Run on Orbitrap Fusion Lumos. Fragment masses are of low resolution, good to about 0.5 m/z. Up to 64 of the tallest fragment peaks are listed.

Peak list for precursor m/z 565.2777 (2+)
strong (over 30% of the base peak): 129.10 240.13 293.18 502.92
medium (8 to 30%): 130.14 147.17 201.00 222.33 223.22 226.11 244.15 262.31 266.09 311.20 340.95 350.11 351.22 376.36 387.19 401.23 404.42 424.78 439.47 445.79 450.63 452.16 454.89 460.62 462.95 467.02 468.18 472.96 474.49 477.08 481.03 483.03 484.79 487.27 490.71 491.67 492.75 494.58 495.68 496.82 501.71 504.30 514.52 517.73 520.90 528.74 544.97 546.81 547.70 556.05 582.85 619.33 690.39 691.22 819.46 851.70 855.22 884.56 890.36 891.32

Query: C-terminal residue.
It is lysine (K).

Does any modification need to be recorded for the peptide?
Yes, the peptide carries ammonia loss on the N-terminus.

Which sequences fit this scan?
[Ammonia-loss]-QKAEADKNDK [confident, 99%]

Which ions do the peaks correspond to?
129.10: y(1)-H2O
240.13: b(2)
293.18: b(3)-H2O
311.20: b(3)
504.30: y(4)
690.39: y(6)
445.79: y(8)++
890.36: y(8)
147.17: y(1)
691.22: y(6) iso1
619.33: y(5)
819.46: y(7)
223.22: b(2)-NH3
244.15: y(2)-H2O
487.27: y(4)-NH3

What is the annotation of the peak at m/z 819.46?
The signal at m/z 819.46 corresponds to y(7), namely the last 7 residues (EADKNDK), charge 1+.

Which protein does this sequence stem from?
Heat shock protein HSP 90-alpha (Hsp90aa1, P07901), residues 649 to 658; it is shared, with other genes numbering 1.

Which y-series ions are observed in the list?
y1, y4, y5, y6, y7 and y8.